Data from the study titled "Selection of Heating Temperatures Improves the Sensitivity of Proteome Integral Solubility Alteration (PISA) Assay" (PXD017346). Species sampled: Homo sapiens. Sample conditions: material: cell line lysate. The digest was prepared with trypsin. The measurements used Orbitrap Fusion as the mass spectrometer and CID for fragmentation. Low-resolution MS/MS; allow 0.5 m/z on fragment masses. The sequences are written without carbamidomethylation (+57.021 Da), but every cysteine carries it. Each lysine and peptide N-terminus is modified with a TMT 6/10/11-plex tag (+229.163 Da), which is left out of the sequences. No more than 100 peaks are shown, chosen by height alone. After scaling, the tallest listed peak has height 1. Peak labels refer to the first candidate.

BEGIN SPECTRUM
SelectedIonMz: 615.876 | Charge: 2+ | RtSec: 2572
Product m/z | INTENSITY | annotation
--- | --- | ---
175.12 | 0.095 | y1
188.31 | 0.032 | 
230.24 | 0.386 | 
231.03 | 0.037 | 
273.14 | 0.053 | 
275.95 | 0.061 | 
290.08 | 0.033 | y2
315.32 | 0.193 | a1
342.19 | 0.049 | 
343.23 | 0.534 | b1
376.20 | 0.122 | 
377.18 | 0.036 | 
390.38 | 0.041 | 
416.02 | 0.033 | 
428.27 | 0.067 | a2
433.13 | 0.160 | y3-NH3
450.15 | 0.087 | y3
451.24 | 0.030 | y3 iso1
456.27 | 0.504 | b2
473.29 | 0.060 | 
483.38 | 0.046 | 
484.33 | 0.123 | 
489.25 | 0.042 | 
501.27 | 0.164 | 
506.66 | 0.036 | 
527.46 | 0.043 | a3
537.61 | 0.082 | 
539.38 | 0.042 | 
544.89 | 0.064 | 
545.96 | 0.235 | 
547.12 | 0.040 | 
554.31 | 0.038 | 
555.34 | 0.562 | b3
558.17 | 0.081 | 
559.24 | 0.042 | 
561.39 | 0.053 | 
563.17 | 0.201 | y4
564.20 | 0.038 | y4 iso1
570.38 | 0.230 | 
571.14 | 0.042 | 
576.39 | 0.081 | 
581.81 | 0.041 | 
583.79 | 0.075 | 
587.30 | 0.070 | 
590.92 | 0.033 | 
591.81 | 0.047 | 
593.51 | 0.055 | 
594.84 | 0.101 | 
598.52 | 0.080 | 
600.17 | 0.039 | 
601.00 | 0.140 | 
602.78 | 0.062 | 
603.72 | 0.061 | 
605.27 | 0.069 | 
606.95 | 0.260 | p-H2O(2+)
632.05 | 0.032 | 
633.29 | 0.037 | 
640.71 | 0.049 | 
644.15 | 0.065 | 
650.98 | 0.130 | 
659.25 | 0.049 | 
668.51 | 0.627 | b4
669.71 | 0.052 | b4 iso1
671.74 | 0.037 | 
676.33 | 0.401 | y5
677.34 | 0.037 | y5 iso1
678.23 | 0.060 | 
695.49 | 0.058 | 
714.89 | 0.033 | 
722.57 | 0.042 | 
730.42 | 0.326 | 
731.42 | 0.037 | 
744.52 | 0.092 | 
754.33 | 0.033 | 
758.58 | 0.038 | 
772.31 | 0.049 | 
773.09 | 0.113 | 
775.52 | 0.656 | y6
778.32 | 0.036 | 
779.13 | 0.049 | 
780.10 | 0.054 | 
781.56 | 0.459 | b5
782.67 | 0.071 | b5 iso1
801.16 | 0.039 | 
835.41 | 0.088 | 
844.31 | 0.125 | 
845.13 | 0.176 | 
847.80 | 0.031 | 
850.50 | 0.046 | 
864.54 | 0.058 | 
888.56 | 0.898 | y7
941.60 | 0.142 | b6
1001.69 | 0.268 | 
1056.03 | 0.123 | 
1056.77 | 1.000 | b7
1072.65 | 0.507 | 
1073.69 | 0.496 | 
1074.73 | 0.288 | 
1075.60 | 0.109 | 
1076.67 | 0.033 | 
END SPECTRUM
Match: LLVLLCDR
Conf.: 99%
Alternatives: none close
Modifications: only the fixed ones | Monoisotopic mass: 1229.7369 Da | Bond coverage: 7 of 7 | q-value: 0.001 | Source protein: Protein jagged-2 (JAG2, Q9Y219) | Location: 1009-1016 | Organism: Homo sapiens | Observed mass: 1229.737 Da | Residues the ladder does not order: none